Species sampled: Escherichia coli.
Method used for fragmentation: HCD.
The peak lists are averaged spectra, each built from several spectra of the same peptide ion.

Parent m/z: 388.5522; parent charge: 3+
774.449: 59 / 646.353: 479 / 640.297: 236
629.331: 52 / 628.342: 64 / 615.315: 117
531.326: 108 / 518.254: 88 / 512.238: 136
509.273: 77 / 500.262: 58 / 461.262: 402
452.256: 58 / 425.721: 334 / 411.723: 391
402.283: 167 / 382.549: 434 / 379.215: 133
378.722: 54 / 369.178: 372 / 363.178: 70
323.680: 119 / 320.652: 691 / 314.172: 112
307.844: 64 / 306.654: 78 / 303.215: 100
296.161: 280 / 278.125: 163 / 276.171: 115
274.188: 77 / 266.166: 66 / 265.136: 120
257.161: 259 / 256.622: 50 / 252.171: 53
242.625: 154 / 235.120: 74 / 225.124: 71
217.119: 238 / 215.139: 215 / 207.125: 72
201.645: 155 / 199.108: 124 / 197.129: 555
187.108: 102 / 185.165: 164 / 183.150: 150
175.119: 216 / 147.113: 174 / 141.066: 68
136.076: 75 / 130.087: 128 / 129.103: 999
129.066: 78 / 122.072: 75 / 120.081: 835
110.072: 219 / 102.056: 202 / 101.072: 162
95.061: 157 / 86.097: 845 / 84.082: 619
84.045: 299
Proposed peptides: {"ELFKDEVRK": "very strong"}
Modified residues: none; Formula: C52H86N14O16; Theoretical neutral mass: 1162.6346 Da; Bonds covered: 7 of 8; From protein: GMP synthase [glutamine-hydrolyzing] (guaA, P04079); Protein positions: 378-386; Order taken from the database: E1-L2
Marked peaks:
ion	m/z
imm E-H2O	84.045
imm K-NH3	84.082
imm L/I	86.097
a1	102.056
imm F	120.081
y1-H2O	129.103
y1-NH3	130.087
y1	147.113
y3(2+)	201.645
a2	215.139
b2-H2O	225.124
y4-H2O(2+)	257.161
y4(2+)	266.166
internal-FK	276.171
y2	303.215
y7(3+)	307.844
y5(2+)	323.680
y6-H2O(2+)	378.722
y6-NH3(2+)	379.215
precursor-H2O(3+)	382.549
y3	402.283
y7-H2O(2+)	452.256
y7(2+)	461.262
b8(2+)	509.273
y4	531.326
b5-H2O	615.315
y5-H2O	628.342
y5-NH3	629.331
y5	646.353
y6	774.449